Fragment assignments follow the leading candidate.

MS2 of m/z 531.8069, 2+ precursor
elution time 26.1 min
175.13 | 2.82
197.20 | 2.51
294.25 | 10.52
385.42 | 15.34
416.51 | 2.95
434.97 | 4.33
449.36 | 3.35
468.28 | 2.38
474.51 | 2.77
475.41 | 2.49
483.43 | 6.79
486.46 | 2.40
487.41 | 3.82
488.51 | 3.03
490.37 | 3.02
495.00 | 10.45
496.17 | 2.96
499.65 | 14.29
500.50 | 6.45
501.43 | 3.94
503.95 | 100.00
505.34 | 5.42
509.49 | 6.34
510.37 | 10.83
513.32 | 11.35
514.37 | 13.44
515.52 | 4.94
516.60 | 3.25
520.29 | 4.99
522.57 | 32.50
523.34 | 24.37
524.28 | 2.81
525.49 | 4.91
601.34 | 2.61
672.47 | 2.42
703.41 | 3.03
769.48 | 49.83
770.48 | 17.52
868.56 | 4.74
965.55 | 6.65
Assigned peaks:
y1	175.13
y5	487.41
y6	601.34
y7	672.47
y8	769.48
y8++	385.42
y9	868.56
y9++	434.97
y10	965.55
y10++	483.43
b3	294.25
prec-H2O++	522.57
y8 M+1	770.48
Interpretation: PPVPANALGAR
Reliability: very high
PTMs: none
Formula: C47H79N15O13
Monoisotopic mass: 1061.5982 Da
Precursor mass error: +1.0 ppm
Share of listed intensity explained: 38%
Bonds covered: 7 of 10
Order not fixed by the main ion series: A7-A10

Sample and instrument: The sample: run type: standard; material: synthetic tryptic peptide pool. Which instrument and fragmentation? Orbitrap Fusion ETD and CID. Fragment m/z values are accurate only to about 0.5. Origin: chemical peptide synthesis.